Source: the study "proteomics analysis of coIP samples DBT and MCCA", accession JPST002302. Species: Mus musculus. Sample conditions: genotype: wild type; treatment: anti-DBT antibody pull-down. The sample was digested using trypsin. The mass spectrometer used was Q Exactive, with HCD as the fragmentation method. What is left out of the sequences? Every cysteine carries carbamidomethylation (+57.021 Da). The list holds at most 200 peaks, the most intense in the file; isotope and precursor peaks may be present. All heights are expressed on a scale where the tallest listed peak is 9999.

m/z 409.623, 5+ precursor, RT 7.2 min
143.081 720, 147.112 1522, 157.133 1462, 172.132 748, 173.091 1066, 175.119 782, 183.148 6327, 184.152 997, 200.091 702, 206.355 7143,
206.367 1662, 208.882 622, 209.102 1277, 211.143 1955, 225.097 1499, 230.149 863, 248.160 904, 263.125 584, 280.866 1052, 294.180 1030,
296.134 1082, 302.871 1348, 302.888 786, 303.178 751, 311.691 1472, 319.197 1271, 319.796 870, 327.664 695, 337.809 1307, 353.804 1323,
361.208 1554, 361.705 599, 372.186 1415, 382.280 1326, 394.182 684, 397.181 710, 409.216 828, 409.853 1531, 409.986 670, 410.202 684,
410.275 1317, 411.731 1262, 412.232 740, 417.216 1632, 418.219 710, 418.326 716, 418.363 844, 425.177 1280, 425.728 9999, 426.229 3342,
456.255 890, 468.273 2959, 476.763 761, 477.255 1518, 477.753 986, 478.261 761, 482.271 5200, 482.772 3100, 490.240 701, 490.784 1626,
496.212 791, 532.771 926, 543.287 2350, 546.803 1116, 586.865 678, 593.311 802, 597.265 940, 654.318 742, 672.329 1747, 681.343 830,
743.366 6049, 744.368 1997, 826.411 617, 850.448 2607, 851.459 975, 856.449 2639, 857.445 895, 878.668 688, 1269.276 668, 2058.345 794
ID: KKGQHAAEIQPLAQ(+0.98)SHATK
Confidence: high
Close rivals: none
PTMs: deamidation on Q14; Elemental formula: C88H146N28O28; Matched intensity: 59%; Bond coverage: 12 of 18; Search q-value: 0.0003; Protein match: Myoglobin (Mb, P04247); Location: 79-97; Protein's organism: Mus musculus; Neutral mass: 2043.079 Da; Order not shown by the fragments: K1-A7
Matched peaks:
m/z 143.081: internal AA
m/z 147.112: y(1)+
m/z 173.091: internal AT
m/z 183.148: internal PL-CO
m/z 184.152: internal PL-CO M+1
m/z 209.102: internal HA
m/z 211.143: internal PL
m/z 225.097: internal SH
m/z 230.149: y(2)-H2O+
m/z 248.160: y(2)+
m/z 296.134: internal SHA
m/z 319.197: y(3)+
m/z 327.664: y(6)-H2O++
m/z 361.208: b(7)++
m/z 372.186: y(7)++
m/z 394.182: internal GQHA
m/z 397.181: internal SHAT
m/z 417.216: b(8)-NH3++
m/z 425.177: internal AQ(+0.98)SH
m/z 425.728: b(8)++
m/z 426.229: b(8)++ M+1
m/z 456.255: y(4)+
m/z 477.255: y(9)++
m/z 477.753: y(9)++ M+1
m/z 482.271: b(9)++
m/z 482.772: b(9)++ M+1
m/z 532.771: y(10)-NH3++
m/z 543.287: y(5)+
m/z 654.318: y(6)-H2O+
m/z 672.329: y(6)+
m/z 743.366: y(7)+
m/z 744.368: y(7)+ M+1
m/z 850.448: b(8)+
m/z 856.449: y(8)+
m/z 857.445: y(8)+ M+1